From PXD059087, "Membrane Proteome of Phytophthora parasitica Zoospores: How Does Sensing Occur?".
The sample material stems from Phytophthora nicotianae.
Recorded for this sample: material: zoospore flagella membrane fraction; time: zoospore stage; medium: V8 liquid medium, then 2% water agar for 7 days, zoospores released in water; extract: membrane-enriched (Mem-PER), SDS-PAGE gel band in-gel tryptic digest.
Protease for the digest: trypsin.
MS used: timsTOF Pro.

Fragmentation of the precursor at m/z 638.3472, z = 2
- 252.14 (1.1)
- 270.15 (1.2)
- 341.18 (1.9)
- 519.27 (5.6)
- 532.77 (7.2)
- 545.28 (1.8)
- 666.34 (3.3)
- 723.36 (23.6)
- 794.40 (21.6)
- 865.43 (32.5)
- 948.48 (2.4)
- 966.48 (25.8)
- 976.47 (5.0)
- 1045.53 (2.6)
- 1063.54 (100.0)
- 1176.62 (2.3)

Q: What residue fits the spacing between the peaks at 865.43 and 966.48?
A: Here the gap is 101.05, a match for threonine (T) with its residue mass of 101.05.

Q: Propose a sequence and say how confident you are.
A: VIPTAAGFGTWR [very strong]

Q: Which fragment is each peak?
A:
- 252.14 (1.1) ?
- 270.15 (1.2) ?
- 341.18 (1.9) int PTAA
- 519.27 (5.6) y4
- 532.77 (7.2) ?
- 545.28 (1.8) int PTAAGF
- 666.34 (3.3) y5
- 723.36 (23.6) y6
- 794.40 (21.6) y7
- 865.43 (32.5) y8
- 948.48 (2.4) y9-H2O
- 966.48 (25.8) y9
- 976.47 (5.0) ?
- 1045.53 (2.6) y10-H2O
- 1063.54 (100.0) y10
- 1176.62 (2.3) y11

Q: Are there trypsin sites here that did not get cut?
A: No.

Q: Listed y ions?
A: y4, y5, y6, y7, y8, y9, y10 and y11.

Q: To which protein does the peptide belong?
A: enoyl-[acyl-carrier-protein] reductase (AM588_10000962, A0A0W8CNK2), residues 105 to 116; number of other genes with the same peptide: 2.